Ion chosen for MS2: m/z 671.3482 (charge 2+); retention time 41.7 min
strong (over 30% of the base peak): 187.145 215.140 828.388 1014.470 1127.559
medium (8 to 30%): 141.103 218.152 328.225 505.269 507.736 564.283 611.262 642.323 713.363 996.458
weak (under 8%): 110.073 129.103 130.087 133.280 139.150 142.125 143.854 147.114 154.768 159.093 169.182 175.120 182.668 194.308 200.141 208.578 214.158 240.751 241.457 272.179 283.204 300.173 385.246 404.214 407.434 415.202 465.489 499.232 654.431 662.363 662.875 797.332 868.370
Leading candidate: TIIWDAHTGEAK
Confidence: 99%
Other contenders: none close
Modifications: none
Elemental formula: C60H92N16O19
Monoisotopic mass: 1340.6725 Da
Share of listed intensity explained: 89%
Precursor neutral mass: 1340.682 Da
Order not shown by the fragments: T1-I2, G9-E10
Interpreted peaks: 110.073 (immonium H), 129.103 (y1-H2O+), 130.087 (y1-NH3+), 147.114 (y1+), 159.093 (immonium W), 187.145 (a2+), 200.141 (y2-H2O+), 215.140 (b2+), 218.152 (y2+), 272.179 (internal-IW-CO), 300.173 (internal-IW), 328.225 (b3+), 404.214 (y4+), 415.202 (internal-IWD), 499.232 (y9-NH3++), 505.269 (y5+), 507.736 (y9++), 564.283 (y10++), 642.323 (y6+), 713.363 (y7+), 828.388 (y8+), 996.458 (y9-H2O+), 1014.470 (y9+), 1127.559 (y10+)

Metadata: Sampled organism(s): Homo sapiens. Spectra were acquired by HCD fragmentation.